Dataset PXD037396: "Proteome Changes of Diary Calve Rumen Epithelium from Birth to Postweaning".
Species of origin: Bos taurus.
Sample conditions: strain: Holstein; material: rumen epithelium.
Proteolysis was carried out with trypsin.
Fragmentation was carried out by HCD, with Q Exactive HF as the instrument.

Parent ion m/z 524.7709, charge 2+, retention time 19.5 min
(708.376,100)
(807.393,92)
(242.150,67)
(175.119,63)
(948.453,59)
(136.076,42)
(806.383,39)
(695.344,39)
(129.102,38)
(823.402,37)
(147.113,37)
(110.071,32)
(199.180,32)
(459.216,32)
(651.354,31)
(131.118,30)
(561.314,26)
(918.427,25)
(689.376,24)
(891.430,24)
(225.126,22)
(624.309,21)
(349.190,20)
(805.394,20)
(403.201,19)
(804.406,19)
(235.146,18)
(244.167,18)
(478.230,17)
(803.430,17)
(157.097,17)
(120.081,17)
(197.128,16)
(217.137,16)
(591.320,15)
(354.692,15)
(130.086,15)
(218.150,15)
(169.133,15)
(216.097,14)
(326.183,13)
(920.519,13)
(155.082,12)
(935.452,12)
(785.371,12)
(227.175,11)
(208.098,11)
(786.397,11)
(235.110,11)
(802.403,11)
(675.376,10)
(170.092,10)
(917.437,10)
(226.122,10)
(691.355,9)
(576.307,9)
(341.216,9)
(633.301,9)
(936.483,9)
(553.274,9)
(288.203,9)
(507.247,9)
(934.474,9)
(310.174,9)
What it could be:
1) LQSEIEMAK (very high, 99%)
Modified residues: none
Elemental formula: C44H77N11O16S
Calculated monoisotopic mass: 1047.5270 Da
Explained intensity: 26%
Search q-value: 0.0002
From protein: Periplakin (PPL, F1N2K8)
Residues: 1694-1702
Protein's organism: Bos taurus
Observed mass: 1047.527 Da
Order not shown by the fragments: S3-E4
Peak labels:
m/z 147.113: y1
m/z 218.150: y2
m/z 349.190: y3
m/z 478.230: y4
m/z 591.320: y5
m/z 807.393: y7
m/z 935.452: y8
m/z 242.150: b2
m/z 129.102: y1-H2O
m/z 130.086: y1-NH3
m/z 917.437: y8-H2O
m/z 918.427: y8-NH3
m/z 225.126: b2-NH3
Probable co-eluting peptide: LLQAATNYR, charge 2, m/z 525.29; its peaks: y1 175.119, b2 227.175, y4 553.274, y5 624.309, y6 695.344, y7 823.402